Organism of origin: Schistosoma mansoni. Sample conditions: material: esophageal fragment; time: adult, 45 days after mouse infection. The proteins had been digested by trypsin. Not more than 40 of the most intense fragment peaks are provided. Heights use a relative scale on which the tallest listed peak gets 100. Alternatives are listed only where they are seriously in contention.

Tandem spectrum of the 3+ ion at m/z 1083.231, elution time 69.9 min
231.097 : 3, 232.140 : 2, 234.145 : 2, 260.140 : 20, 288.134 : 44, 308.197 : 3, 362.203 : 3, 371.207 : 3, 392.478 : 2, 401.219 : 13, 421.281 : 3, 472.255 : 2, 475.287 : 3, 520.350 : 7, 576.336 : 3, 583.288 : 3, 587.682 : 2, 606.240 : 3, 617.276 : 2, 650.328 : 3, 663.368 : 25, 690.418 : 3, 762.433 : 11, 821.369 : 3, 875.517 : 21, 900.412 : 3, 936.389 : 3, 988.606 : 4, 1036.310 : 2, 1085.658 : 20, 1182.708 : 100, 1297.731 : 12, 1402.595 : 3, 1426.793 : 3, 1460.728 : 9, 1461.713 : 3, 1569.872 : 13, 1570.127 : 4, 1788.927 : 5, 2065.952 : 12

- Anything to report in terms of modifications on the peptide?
  None to report.

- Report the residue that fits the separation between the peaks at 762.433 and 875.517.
  Spacing 113.084 -> leucine or isoleucine (L/I), residue mass 113.084.

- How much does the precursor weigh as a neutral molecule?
  3246.671 Da, the result of (m/z minus 1.00728) times 3.

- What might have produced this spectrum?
  TWLAESTEVLDKSPTYEDPPILVSTIQSK [almost certain]

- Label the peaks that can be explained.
  234.145 [y2], 362.203 [y3], 475.287 [y4], 576.336 [y5], 663.368 [y6], 762.433 [y7], 875.517 [y8], 988.606 [y9], 1085.658 [y10], 1182.708 [y11], 1297.731 [y12], 288.134 [b2], 401.219 [b3], 472.255 [b4], 1460.728 [b13], 2065.952 [b18], 583.288 [b5-H2O], 900.412 [b8-H2O], 260.140 [a2], 231.097 [internal TE], 308.197 [internal PPI], 371.207 [internal WLA], 421.281 [internal PPIL], 520.350 [internal PPILV], 606.240 [internal PTYED]

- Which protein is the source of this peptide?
  Hypoxia up-regulated protein 1 (A0A5K4EHY0), residues 856 to 884; it is shared, with other genes numbering 1.